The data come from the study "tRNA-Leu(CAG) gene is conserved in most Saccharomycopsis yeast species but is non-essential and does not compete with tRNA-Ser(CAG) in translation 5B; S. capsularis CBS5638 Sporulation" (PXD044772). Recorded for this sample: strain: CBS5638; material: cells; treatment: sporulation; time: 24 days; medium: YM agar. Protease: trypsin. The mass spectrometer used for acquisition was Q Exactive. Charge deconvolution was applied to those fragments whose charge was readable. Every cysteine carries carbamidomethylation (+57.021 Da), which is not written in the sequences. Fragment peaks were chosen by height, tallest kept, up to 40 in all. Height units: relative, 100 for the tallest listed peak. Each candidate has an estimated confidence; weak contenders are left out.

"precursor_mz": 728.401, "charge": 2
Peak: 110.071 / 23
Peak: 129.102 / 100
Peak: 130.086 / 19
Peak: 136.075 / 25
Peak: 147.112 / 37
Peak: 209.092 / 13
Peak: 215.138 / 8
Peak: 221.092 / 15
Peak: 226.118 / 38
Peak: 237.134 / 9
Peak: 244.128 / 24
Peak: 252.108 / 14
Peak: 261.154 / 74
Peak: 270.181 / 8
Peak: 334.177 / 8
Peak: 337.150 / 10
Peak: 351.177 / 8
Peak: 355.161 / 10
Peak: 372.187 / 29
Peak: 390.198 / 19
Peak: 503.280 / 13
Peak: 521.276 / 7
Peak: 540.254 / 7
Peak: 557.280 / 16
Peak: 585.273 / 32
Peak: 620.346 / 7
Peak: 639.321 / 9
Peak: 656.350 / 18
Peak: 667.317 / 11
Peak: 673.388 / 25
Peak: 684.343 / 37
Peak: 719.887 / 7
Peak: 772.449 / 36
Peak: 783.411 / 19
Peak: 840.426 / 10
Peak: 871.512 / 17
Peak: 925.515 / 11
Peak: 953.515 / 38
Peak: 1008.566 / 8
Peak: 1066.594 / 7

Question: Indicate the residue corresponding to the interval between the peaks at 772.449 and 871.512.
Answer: Spacing 99.063 -> valine (V), residue mass 99.068.

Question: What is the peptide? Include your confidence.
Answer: YGLNHVVGLIENK
Probability: 99%

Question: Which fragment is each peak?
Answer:
ion	m/z
immonium H	110.071
y1-18	129.102
y1-17	130.086
immonium Y	136.075
y1	147.112
b2	221.092
int. HV	237.134
y2-17	244.128
int. NH	252.108
y2	261.154
int. VGL	270.181
b3	334.177
int. NHV	351.177
y3-18	372.187
y3	390.198
y4	503.280
a5	557.280
b5	585.273
y6-17	656.350
b6-17	667.317
y6	673.388
b6	684.343
prec-17(2+)	719.887
y7	772.449
b7	783.411
b8	840.426
y8	871.512
a9	925.515
b9	953.515
y9	1008.566
b10	1066.594